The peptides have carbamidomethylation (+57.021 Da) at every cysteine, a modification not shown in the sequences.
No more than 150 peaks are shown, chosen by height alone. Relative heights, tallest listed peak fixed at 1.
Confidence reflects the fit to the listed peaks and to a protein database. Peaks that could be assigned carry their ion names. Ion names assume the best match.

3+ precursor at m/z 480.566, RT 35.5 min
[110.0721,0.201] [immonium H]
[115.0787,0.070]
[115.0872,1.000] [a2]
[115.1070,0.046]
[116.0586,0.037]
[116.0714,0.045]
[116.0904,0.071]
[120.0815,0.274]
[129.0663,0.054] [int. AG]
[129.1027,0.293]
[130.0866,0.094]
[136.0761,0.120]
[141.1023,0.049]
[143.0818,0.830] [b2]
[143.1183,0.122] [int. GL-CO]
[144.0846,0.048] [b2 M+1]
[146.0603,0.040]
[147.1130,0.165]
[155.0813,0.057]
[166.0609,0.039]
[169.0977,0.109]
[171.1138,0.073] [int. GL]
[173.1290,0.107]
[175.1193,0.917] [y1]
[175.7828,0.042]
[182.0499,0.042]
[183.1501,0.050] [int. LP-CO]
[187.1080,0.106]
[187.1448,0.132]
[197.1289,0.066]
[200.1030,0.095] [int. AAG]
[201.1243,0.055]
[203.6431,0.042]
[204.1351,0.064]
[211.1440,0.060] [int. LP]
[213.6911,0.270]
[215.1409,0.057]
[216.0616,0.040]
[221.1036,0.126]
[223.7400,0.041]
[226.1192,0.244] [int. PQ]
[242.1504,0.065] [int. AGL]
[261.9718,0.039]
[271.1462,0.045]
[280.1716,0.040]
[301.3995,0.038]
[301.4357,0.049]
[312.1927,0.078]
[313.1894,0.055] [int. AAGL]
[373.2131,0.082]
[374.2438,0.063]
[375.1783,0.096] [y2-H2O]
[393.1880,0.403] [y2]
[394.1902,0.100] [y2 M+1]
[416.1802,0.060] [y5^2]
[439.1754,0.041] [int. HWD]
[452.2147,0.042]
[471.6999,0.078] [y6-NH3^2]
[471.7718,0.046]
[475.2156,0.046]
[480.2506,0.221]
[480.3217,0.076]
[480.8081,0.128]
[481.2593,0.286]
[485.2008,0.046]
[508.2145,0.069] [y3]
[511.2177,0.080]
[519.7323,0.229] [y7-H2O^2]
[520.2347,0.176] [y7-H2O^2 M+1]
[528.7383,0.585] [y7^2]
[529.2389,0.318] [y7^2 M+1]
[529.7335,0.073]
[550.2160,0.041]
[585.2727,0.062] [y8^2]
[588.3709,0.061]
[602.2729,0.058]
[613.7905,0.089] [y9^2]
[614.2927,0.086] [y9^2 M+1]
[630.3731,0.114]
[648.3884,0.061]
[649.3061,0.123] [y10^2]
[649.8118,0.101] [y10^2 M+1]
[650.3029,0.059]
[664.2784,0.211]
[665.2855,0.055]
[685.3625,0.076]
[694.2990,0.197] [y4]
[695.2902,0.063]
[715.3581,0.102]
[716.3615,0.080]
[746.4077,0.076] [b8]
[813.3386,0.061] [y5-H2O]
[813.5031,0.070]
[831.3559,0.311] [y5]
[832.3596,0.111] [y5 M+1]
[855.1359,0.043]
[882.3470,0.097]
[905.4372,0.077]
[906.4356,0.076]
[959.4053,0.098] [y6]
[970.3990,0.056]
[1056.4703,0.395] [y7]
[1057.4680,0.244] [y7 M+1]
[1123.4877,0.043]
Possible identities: {"AAAGLPQHWDW[Dioxidation]R": 0.90}
Theoretical neutral mass: 1438.6742 Da
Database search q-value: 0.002
Taxon: Danio rerio
Neutral mass: 1438.676 Da

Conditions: The sample was obtained from Danio rerio. The sample: material: gastrointestinal tract. Protein digestion was performed with trypsin. The peptide ions were fragmented by HCD; the mass spectrometer was Q Exactive HF.